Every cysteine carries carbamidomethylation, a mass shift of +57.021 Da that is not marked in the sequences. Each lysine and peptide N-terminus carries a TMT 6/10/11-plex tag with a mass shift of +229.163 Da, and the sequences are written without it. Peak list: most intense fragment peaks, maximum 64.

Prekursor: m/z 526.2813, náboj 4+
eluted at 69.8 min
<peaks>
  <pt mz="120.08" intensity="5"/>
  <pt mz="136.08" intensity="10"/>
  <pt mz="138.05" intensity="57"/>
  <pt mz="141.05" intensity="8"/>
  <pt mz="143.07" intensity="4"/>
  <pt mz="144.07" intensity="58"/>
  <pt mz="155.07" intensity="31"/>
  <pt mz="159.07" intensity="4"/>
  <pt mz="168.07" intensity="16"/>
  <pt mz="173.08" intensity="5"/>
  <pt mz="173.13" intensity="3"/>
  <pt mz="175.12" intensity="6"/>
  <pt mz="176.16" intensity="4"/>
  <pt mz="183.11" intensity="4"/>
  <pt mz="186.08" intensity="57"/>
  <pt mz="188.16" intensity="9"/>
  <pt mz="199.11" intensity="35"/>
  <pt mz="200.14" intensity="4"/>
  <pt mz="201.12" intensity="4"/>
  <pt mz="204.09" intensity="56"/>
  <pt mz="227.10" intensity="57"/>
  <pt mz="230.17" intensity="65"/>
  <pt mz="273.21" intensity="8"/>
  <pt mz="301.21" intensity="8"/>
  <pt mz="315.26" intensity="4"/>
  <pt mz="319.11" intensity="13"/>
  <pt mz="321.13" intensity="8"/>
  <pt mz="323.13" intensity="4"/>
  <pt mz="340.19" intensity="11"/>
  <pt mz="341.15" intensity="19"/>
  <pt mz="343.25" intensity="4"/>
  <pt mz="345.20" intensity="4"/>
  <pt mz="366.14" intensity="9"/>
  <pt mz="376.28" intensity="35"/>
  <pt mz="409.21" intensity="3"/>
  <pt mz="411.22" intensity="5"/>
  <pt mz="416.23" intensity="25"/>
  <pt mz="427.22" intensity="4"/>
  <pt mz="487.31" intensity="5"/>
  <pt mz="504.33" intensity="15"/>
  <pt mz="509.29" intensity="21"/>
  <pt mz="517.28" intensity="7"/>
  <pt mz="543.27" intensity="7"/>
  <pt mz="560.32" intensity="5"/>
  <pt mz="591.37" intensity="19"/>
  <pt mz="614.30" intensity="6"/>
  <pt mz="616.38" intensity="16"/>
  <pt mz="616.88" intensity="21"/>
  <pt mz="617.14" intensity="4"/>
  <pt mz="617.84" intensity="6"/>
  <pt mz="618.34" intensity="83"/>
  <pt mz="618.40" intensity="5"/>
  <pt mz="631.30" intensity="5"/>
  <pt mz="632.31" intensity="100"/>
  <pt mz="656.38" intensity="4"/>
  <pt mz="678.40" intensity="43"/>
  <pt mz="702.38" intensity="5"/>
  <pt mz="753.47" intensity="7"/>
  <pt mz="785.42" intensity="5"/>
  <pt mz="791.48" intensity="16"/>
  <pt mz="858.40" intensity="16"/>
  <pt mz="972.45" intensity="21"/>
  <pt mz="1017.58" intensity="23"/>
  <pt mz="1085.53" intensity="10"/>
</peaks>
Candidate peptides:
#1 ADTDPENLPEISSQK (confidence 0.99)
Modifications: only the fixed ones
Theoretical neutral mass: 2101.0945 Da
Share of listed intensity explained: 42%
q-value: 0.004
Protein's organism: Homo sapiens
Observed mass: 2101.096 Da
Residues whose order the peaks leave open: P5-E6, P9-E10
Annotation:
- y1, 376.28
- y2, 504.33
- y3, 591.37
- y4, 678.40
- y5, 791.48
- y7, 1017.58
- y7 2+, 509.29
- b1, 301.21
- b2, 416.23
- b3, 517.28
- b4, 632.31
- b6, 858.40
- b7, 972.45
- b8, 1085.53
- y2-NH3, 487.31
- b4-H2O, 614.30
- a1, 273.21
- internal-PEN-H2O, 323.13
- internal-LPE, 340.19
- internal-PEN, 341.15
- internal-PEIS, 427.22
- whole tag, 230.17

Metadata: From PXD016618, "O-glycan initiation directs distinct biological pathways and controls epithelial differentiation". Sample origin: Homo sapiens. Experimental condition: run type: fraction series; strain: HaCaT; material: keratinocyte cell line; extract: Jacalin lectin enriched desialylated O-glycopeptides; method: TMT10plex, Orbitrap Fusion, HCD/ETD; mixed conditions: wild type, GALNT1 knockout, GALNT2 knockout, GALNT3 knockout (three clones each); fraction: high pH fraction 3. Protease used: trypsin.